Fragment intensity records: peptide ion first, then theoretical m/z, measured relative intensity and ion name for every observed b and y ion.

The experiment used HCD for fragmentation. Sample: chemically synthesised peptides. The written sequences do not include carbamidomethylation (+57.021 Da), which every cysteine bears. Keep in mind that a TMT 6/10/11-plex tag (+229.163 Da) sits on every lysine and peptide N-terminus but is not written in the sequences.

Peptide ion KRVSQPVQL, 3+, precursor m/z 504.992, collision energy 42
132.1019	20	y1
260.1605	4	y2
372.2682	6	b2²⁺
421.8025	2	b3²⁺
465.3185	22	b4²⁺
529.3478	100	b5²⁺
577.8741	29	b6²⁺
627.4083	12	b7²⁺
691.4376	1	b8²⁺
1057.6882	1	b5

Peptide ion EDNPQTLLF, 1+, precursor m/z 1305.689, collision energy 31
359.2128	16	b1
474.2397	98	b2
588.2827	100	b3
685.3354	26	b4
718.4134	8	y6
813.3940	73	b5
914.4417	99	b6
1027.5258	100	b7
1140.6099	77	b8

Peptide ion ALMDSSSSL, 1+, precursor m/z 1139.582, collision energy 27
301.2073	21	b1
414.2914	38	b2
545.3318	30	b3
660.3588	100	b4
726.2974	2	y7
747.3909	27	b5
834.4229	28	b6
839.3815	4	y8
921.4549	29	b7
1008.4869	29	b8

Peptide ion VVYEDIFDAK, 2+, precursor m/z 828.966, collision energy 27
329.2386	40	b1
376.2757	13	y1
428.3070	40	b2
447.3128	100	y2
562.3398	7	y3
591.3704	13	b3
709.4082	20	y4
720.4130	20	b4
822.4922	40	y5
835.4399	47	b5
937.5192	13	y6
948.5240	13	b6
1066.5618	13	y7
1095.5924	7	b7
1210.6193	73	b8
1229.6251	27	y8
1281.6565	7	b9
1328.6936	33	y9

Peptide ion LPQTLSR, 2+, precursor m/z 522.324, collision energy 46
175.1190	87	y1
262.1510	13	y2
343.2543	100	b1
351.2007	2	y6²⁺
375.2350	9	y3
440.3070	4	b2
476.2827	12	y4
568.3656	38	b3
604.3413	8	y5
669.4133	20	b4
701.3940	70	y6
782.4974	2	b5

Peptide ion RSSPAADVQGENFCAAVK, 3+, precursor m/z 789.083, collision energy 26
280.6713	1	b3²⁺
364.7163	3	b5²⁺
376.2757	62	y1
386.2713	2	b1
389.2281	6	y5²⁺
400.2348	5	b6²⁺
457.7483	100	b7²⁺
462.7624	4	y6²⁺
473.3033	2	b2
475.3441	49	y2
507.2825	16	b8²⁺
519.7838	1	y7²⁺
546.3813	59	y3
560.3354	5	b3
571.3118	42	b9²⁺
599.8225	15	b10²⁺
612.8159	1	y9²⁺
617.4184	60	y4
664.3438	45	b11²⁺
676.8452	4	y10²⁺
721.3653	53	b12²⁺
728.4252	2	b5
777.4490	56	y5
794.8995	40	b13²⁺
799.4623	4	b6
874.9148	30	b14²⁺
903.4563	3	y15²⁺
910.4333	20	b15²⁺
914.4893	18	b7
924.5175	20	y6
945.9519	19	b16²⁺
995.4861	9	b17²⁺
1013.5577	9	b8
1038.5604	15	y7
1141.6163	8	b9
1167.6029	3	y8
1198.6378	3	b10
1224.6244	11	y9
1327.6804	5	b11
1352.6830	3	y10
1441.7233	4	b12
1451.7515	6	y11
1588.7917	2	b13

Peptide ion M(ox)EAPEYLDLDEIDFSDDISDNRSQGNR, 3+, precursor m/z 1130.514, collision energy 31
175.1190	8	y1
346.1833	3	y3
359.1912	2	y6²⁺
377.2056	5	b1
416.2126	96	y7²⁺
473.7261	4	y8²⁺
474.2419	3	y4
506.2482	11	b2
517.2421	6	y9²⁺
561.2739	7	y5
573.7842	82	y10²⁺
577.2853	19	b3
631.2976	66	y11²⁺
688.8111	3	y12²⁺
732.3271	5	y13²⁺
803.3807	8	b5
805.8613	100	y14²⁺
831.4180	8	y7
863.3748	5	y15²⁺
919.9168	13	y16²⁺
966.4440	7	b6
984.4381	47	y17²⁺
1033.4769	2	y9
1041.9515	4	y18²⁺
1079.5281	6	b7
1098.4937	52	y19²⁺
1146.5610	3	y10
1156.0071	3	y20²⁺
1194.5551	16	b8
1212.5491	3	y21²⁺
1261.5880	4	y11
1294.0808	8	y22²⁺
1307.6390	3	b9
1407.1284	19	y24²⁺
1415.1342	1	b22²⁺
1422.6660	8	b10
1442.6470	12	y25²⁺
1507.1683	6	y26²⁺
1551.7086	3	b11
1608.2117	3	b26²⁺
1610.7153	2	y14
1664.7927	1	b12
1779.8196	7	b13

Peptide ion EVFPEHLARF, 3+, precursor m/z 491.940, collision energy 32
166.0863	2	y1
322.1874	32	y2
359.2128	15	b1
393.2245	22	y3
435.2350	13	y7²⁺
458.2812	65	b2
484.7556	15	b6²⁺
506.3085	53	y4
508.7693	2	y8²⁺
541.2976	1	b7²⁺
605.3496	100	b3
643.3674	49	y5
702.4024	3	b4
772.4100	21	y6
831.4450	49	b5
869.4628	26	y7
1016.5312	2	y8

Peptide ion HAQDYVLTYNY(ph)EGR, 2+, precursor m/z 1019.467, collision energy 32
175.1190	15	y1
232.1404	41	y2
361.1830	8	y3
367.2291	79	b1
438.2662	41	b2
528.7874	4	b7²⁺
566.3248	32	b3
579.3113	4	b8²⁺
604.2126	9	y4
681.3517	100	b4
718.2556	17	y5
844.4151	32	b5
881.3189	19	y6
943.4835	51	b6
982.3666	36	y7
1056.5675	29	b7
1095.4507	40	y8
1157.6152	13	b8
1194.5190	16	y9
1320.6786	4	b9
1357.5824	62	y10
1434.7214	5	b10
1472.6094	15	y11
1671.7051	31	y13
1806.7937	4	b12

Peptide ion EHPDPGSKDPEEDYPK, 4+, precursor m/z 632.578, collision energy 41
237.1679	22	y2²⁺
248.6395	11	b2²⁺
297.1659	2	b3²⁺
354.6794	68	b4²⁺
359.2128	59	b1
376.2757	40	y1
431.7165	1	b6²⁺
473.3285	100	y2
474.5857	3	b9³⁺
496.2717	88	b2
636.3918	20	y3
653.8615	2	b8²⁺
708.3514	29	b4
711.3749	10	b9²⁺
751.4188	5	y4
833.4404	1	y10²⁺
861.9512	2	y11²⁺
880.4614	4	y5
910.4775	6	y12²⁺
946.4573	3	b13²⁺
1009.5040	1	y6
1106.5568	6	y7